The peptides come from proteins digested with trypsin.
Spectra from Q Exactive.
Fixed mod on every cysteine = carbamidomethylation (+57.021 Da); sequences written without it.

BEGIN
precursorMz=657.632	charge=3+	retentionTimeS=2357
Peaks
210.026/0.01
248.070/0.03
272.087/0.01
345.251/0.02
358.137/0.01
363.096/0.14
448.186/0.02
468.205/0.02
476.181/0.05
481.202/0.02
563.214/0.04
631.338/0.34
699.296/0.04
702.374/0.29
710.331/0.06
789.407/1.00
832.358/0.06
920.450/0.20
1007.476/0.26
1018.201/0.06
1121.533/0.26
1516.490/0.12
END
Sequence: SCDISSTVNSMSAGNDVVK (confident, 99%)
PTMs: only the fixed ones; Chemical formula: C77H131N23O33S2; Theoretical neutral mass: 1969.8721 Da; Share of listed intensity explained: 89%; Backbone bonds with an ion: 11 of 18; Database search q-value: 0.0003; Order not shown by the fragments: S1-C2, S6-V8, G14-D16, V17-K19
Labelled peaks: {"b2": 248.070, "y3": 345.251, "internal AGND": 358.137, "b3": 363.096, "a4": 448.186, "b4": 476.181, "b5": 563.214, "y6": 631.338, "y7": 702.374, "y8": 789.407, "b8-H2O": 832.358, "y9": 920.450, "y10": 1007.476, "y11": 1121.533}